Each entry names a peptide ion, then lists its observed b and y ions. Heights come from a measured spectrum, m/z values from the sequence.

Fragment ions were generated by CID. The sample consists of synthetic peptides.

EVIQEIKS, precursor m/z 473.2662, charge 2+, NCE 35
234.145 : 100 y2; 604.330 : 56 y5; 712.388 : 49 b6; 359.211 : 40 y6 2+; 717.414 : 39 y6; 420.745 : 32 b7 2+; 347.229 : 25 y3; 229.118 : 14 b2;
840.483 : 10 b7; 302.669 : 8 y5 2+; 599.304 : 8 b5; 342.202 : 5 b3; 816.483 : 4 y7; 408.745 : 1 y7 2+

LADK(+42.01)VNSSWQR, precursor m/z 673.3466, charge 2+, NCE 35
777.364 : 100 y6; 569.329 : 47 b5; 876.432 : 45 y7; 576.289 : 38 y4; 663.321 : 38 y5; 489.257 : 30 y3; 616.805 : 26 y10 2+; 581.286 : 24 y9 2+;
470.261 : 23 b4; 303.178 : 19 y2; 770.404 : 17 b7; 300.155 : 13 b3; 1171.574 : 13 b10; 389.186 : 12 y6 2+; 1046.538 : 9 y8; 285.168 : 8 b5 2+;
683.372 : 8 b6; 857.436 : 8 b8; 523.773 : 7 y8 2+; 385.706 : 6 b7 2+; 1161.565 : 6 y9; 429.222 : 5 b8 2+; 586.291 : 5 b10 2+; 1043.516 : 4 b9;
332.164 : 3 y5 2+; 342.190 : 2 b6 2+; 438.720 : 2 y7 2+; 522.261 : 2 b9 2+

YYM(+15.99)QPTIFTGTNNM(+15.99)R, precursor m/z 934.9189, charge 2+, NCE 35
1267.610 : 100 y11; 956.425 : 84 y8; 809.357 : 38 y7; 913.412 : 26 b7; 708.309 : 24 y6; 771.856 : 22 y13 2+; 602.228 : 18 b4; 1395.669 : 18 y12;
1060.481 : 16 b8; 474.169 : 12 b3; 1069.510 : 12 y9; 1161.529 : 9 b9; 1170.557 : 7 y10; 550.240 : 5 y4; 651.288 : 4 y5; 800.328 : 4 b6;
853.387 : 4 y14 2+; 699.281 : 3 b5; 1319.598 : 3 b11; 436.197 : 2 y3; 634.309 : 2 y11 2+; 698.338 : 2 y12 2+; 1218.550 : 2 b10; 1433.641 : 2 b12;
327.134 : 1 b2; 585.782 : 1 y10 2+

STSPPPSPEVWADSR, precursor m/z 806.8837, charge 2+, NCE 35
669.328 : 100 y12 2+; 712.844 : 23 y13 2+; 620.801 : 5 y11 2+; 959.458 : 5 y8; 1240.596 : 5 y11; 1143.543 : 3 y10; 262.151 : 2 y2; 634.294 : 2 y5;
654.309 : 2 b7; 572.275 : 1 y10 2+; 979.473 : 1 b10

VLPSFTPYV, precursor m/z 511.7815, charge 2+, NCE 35
479.250 : 100 y4; 544.313 : 85 b5; 645.361 : 38 b6; 378.202 : 34 y3; 905.477 : 32 b8; 810.403 : 31 y7; 213.160 : 12 b2; 397.245 : 11 b4;
281.150 : 4 y2; 310.213 : 3 b3; 742.413 : 3 b7; 923.487 : 3 y8; 713.350 : 1 y6